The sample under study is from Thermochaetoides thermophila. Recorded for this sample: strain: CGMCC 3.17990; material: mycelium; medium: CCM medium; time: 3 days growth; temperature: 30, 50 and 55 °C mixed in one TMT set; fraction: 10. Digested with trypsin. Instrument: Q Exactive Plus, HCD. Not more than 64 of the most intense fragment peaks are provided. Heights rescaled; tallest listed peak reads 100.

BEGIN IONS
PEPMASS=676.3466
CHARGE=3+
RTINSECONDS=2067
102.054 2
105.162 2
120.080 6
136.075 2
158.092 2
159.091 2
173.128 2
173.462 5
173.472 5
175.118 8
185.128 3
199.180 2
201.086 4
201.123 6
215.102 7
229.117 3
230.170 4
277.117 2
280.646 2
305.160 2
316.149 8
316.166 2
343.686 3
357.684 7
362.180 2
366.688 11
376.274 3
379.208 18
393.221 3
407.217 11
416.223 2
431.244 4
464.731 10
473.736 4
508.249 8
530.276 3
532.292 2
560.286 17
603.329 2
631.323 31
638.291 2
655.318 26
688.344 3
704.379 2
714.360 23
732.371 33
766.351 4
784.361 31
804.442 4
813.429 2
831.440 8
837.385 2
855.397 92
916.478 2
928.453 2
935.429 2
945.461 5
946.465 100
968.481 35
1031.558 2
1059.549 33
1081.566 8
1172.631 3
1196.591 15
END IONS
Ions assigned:
| m/z | ion |
|---|---|
| 175.118 | y1 |
| 379.208 | y3 |
| 508.249 | y4 |
| 655.318 | y5 |
| 784.361 | y6 |
| 855.397 | y7 |
| 968.481 | y8 |
| 1081.566 | y9 |
| 1196.591 | y10 |
| 431.244 | b2 |
| 560.286 | b3 |
| 631.323 | b4 |
| 732.371 | b5 |
| 831.440 | b6 |
| 946.465 | b7 |
| 1059.549 | b8 |
| 1172.631 | b9 |
| 158.092 | y1-NH3 |
| 305.160 | y2-NH3 |
| 362.180 | y3-NH3 |
| 638.291 | y5-NH3 |
| 766.351 | y6-H2O |
| 837.385 | y7-H2O |
| 714.360 | b5-H2O |
| 813.429 | b6-H2O |
| 928.453 | b7-H2O |
| 532.292 | a3 |
| 603.329 | a4 |
| 704.379 | a5 |
| 1031.558 | a8 |
| 173.128 | internal TV-CO |
| 185.128 | internal IA |
| 201.086 | internal Q(deam)A |
| 201.123 | internal TV |
| 215.102 | internal VD |
| 229.117 | internal DL |
| 277.117 | internal EF |
| 316.149 | internal TVD |
| 102.054 | imm. E |
| 120.080 | imm. F |
| 230.170 | cleaved tag |
Call: (tmt)-SNQ(deam)ATVDLIAEFEGFR (prob. 90%); (tmt)-SN(deam)QATVDLIAEFEGFR (prob. 5%)
Modifications: a TMT 6/10/11-plex tag on the N-terminus and deamidation on Q3 | Formula: C87[13C]4H140N21[15N]O30 | Mass error: -1.5 ppm | Matched intensity: 86% | Bond coverage: 13 of 15 | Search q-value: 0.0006 | Source protein: SH3b domain-containing protein (CTHT_0004310, G0RZV2) | Protein positions: 104-119 | Order not fixed by the main ion series: S1-N2, G14-F15